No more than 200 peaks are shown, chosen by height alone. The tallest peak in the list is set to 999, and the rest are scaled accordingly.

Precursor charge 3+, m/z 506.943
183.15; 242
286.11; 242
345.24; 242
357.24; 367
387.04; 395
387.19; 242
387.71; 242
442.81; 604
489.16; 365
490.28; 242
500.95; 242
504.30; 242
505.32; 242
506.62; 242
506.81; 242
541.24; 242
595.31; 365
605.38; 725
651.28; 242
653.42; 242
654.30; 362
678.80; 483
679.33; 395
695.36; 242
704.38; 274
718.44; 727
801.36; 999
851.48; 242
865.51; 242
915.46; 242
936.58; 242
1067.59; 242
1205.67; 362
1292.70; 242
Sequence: LSNHMAFLTFPLK, 90%
PTMs: none | Molecular formula: C72H111N17O17S | Monoisotopic mass: 1517.8065 Da | Explained intensity: 26% | Cleavages seen: 4 of 12 | Protein match: Tegumental antigen-like protein (Q9GYX8) | Precursor neutral mass: 1517.807 Da | Residues whose order the peaks leave open: L1-H4, M5-A6, L8-F10, P11-K13
Peaks accounted for: 801.36 b7+ | 718.44 y6+ | 357.24 y3+ | 654.30 b6+ | 865.51 y7+ | 1067.59 y9+

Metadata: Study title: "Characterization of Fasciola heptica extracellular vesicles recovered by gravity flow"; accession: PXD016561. The specimen is from Fasciola hepatica. Sample conditions: material: extracellular vesicles from excretory-secretory products; time: adult stage, 5 h culture; extract: gravity flow dialysis isolation. Proteolysis was carried out with trypsin.